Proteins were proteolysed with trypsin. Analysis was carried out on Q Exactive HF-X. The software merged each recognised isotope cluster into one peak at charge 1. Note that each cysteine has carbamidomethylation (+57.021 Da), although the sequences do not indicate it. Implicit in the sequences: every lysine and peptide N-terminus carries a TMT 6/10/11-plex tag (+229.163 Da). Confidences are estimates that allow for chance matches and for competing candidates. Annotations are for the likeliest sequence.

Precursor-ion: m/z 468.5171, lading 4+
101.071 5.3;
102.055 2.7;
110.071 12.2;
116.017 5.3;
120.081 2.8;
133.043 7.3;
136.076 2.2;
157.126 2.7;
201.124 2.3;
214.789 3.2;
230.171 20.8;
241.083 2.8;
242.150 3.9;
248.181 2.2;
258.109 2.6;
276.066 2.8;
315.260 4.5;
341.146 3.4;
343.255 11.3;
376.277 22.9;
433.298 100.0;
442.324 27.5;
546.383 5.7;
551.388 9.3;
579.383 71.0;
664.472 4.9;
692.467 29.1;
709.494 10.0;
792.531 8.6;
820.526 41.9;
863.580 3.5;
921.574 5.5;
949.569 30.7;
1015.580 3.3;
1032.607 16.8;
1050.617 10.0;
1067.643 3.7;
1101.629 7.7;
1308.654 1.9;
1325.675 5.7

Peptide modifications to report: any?
Nope.

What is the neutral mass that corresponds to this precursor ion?
It comes to 1870.039 Da, via (m/z − 1.00728) × 4.

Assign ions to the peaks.
- 376.277: y1 +K
- 433.298: y2 +G
- 546.383: y3 +L
- 343.255: b1 +I
- 442.324: b2 +V
- 579.383: b3 +H
- 692.467: b4 +L
- 820.526: b5 +Q
- 949.569: b6 +E
- 1050.617: b7 +T
- 1325.675: b9 +CD
- 1032.607: b7-H2O
- 1308.654: b9-NH3
- 315.260: a1
- 551.388: a3
- 664.472: a4
- 792.531: a5
- 921.574: a6
- 242.150: int. LQ
- 258.109: int. QE
- 276.066: int. CD
- 101.071: Q immonium
- 102.055: E immonium
- 110.071: H immonium
- 133.043: C(cam) immonium
- 230.171: tag ion

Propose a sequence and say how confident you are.
IVHLQETCDLGK (prob. 99%)

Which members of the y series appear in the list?
y1, y2 and y3.